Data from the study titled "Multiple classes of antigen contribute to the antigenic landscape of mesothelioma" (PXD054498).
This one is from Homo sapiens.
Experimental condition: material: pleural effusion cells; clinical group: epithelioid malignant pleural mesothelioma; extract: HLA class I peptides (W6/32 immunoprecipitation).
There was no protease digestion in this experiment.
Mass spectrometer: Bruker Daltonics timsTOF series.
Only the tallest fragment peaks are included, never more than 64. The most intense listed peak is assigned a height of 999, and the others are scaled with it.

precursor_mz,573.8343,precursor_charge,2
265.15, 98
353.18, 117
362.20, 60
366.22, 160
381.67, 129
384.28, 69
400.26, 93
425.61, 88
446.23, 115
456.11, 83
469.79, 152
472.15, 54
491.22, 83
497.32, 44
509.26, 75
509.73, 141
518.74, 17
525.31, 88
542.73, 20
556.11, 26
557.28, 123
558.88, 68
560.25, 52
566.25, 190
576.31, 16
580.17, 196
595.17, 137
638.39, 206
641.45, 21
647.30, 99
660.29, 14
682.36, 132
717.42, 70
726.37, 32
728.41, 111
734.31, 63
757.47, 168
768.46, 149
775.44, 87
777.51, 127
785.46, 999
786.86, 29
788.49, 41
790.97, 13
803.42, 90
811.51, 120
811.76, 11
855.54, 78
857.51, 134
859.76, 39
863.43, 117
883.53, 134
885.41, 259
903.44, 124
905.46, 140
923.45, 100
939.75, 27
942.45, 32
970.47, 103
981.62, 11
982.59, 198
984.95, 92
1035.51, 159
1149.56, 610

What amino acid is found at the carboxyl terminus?
Phenylalanine, written F.

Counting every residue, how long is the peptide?
Number of residues: 9.

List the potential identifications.
KIWPLFPVF
Match confidence: 99%

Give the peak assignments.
[(265.15, "y2"), (362.20, "y3"), (400.26, "a3"), (497.32, "a4"), (509.26, "y4"), (525.31, "b4"), (638.39, "b5"), (757.47, "a6"), (768.46, "b6-NH3"), (785.46, "b6"), (905.46, "y7")]

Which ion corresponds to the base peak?
m/z 785.46 is labelled b6, which refers to the first 6 residues (KIWPLF), charge 1+.